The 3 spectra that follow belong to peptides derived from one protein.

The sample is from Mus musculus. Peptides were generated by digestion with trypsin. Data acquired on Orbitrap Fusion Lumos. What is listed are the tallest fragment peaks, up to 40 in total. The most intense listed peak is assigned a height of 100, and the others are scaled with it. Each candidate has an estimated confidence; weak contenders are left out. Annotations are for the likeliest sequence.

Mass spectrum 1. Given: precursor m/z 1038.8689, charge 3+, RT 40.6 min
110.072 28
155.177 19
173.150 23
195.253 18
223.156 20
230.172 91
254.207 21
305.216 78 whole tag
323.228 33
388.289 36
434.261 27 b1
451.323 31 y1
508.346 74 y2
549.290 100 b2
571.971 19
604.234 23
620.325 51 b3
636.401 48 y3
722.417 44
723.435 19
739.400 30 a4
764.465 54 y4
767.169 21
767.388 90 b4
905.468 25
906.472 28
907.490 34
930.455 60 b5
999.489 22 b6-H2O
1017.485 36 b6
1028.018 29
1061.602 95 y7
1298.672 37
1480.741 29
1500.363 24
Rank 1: [+304.2071]-EDAFYSWESSK[+304.2071]DPAEQQGK[+304.2071]
Reliability: 99%
Alternative assignments: none in contention

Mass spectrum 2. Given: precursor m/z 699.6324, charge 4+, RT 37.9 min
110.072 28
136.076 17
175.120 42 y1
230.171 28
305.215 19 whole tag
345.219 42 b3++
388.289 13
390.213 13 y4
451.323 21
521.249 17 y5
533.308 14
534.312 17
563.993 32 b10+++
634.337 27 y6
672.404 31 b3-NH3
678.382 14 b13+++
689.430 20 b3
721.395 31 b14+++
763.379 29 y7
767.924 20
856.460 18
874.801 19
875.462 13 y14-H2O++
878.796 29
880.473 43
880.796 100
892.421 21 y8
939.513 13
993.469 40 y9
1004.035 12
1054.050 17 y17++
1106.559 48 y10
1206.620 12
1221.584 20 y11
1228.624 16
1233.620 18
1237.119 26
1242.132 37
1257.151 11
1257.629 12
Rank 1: [+304.2071]-IRDPNQGGK[+304.2071]DITEEIMSGAR
Reliability: 99%
Alternative assignments: none in contention

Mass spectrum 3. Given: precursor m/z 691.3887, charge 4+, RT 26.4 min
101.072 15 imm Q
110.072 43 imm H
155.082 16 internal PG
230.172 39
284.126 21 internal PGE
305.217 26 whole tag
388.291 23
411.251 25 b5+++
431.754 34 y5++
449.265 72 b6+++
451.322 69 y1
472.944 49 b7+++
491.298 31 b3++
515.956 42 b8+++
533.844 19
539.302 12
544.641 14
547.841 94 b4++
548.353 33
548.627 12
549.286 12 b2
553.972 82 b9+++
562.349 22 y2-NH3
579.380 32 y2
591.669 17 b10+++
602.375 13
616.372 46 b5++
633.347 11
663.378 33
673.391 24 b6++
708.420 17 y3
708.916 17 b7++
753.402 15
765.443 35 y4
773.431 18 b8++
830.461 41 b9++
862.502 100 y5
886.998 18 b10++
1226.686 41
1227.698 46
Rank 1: [+304.2071]-EDK[+304.2071]IHNAENIQPGEQK[+304.2071]
Reliability: 99%
Alternative assignments: none in contention

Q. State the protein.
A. Eukaryotic translation initiation factor 4 gamma 1 (Eif4g1, Q6NZJ6).